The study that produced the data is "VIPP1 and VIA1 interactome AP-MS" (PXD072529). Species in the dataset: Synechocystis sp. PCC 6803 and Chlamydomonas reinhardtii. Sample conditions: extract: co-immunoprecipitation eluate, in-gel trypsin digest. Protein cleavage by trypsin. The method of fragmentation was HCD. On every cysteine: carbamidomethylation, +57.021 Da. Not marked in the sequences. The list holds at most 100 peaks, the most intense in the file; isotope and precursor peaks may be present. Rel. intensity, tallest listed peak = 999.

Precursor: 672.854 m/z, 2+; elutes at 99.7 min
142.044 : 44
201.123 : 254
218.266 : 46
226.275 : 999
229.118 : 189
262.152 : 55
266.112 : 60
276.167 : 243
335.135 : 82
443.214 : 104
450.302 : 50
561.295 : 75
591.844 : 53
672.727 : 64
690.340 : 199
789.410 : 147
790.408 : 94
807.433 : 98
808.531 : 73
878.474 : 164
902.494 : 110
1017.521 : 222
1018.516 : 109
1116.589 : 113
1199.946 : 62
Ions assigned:
201.123	a2
229.118	b2
276.167	y2
443.214	b4
561.295	y5
690.340	y6
789.410	y7
790.408	y7 isotope
902.494	y8
1017.521	y9
1018.516	y9 isotope
1116.589	y10
Top candidate: DIVDLVEVADTR
Confidence: near certain
Other possibilities: -
Modifications: none; Molecular formula: C57H97N15O22; Calculated monoisotopic mass: 1343.6933 Da; Share of listed intensity explained: 50%; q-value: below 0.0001; Measured neutral mass: 1343.693 Da; Order not fixed by the main ion series: D1-I2, V8-D10, T11-R12